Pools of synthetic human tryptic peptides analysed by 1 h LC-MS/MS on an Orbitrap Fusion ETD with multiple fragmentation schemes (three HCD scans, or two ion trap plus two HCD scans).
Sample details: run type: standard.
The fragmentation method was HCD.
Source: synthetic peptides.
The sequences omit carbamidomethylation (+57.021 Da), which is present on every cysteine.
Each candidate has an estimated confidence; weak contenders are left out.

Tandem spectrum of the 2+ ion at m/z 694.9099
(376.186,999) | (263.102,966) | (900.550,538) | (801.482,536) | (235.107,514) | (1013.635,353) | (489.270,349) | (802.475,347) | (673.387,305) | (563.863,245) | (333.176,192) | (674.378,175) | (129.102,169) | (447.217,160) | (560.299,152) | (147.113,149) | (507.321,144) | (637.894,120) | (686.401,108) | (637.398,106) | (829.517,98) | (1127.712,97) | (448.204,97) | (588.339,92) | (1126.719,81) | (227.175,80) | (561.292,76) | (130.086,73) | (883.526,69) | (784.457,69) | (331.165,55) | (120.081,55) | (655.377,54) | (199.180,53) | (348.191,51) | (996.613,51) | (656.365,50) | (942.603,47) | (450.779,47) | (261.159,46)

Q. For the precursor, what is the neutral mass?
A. By the relation M = (m/z − 1.00728) × 2, M is 1387.805 Da.

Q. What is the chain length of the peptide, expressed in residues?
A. It has 12 residues.

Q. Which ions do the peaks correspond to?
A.
y1 +K: 147.113
y3 +GE: 333.176
y4 +N: 447.217
y5 +I: 560.299
y6 +L: 673.387
y7 +K: 801.482
y8 +V: 900.550
y8^2: 450.779
y9 +L: 1013.635
y9^2: 507.321
y10 +L: 1126.719
y10^2: 563.863
y11^2 +F: 637.398
b2 +DF: 263.102
b3 +L: 376.186
b4 +L: 489.270
b5 +V: 588.339
b7 +KL: 829.517
b8 +I: 942.603
y1-H2O: 129.102
y1-NH3: 130.086
y6-H2O: 655.377
y6-NH3: 656.365
y7-NH3: 784.457
y8-NH3: 883.526
y9-NH3: 996.613
a2: 235.107
a3: 348.191
prec-NH3^2: 686.401
int LL-CO: 199.180
int LL: 227.175
int FL: 261.159
F immonium: 120.081
y11^2 isotope: 637.894
y10 isotope: 1127.712

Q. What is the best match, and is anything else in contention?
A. DFLLVKLINGEK - secure, 99%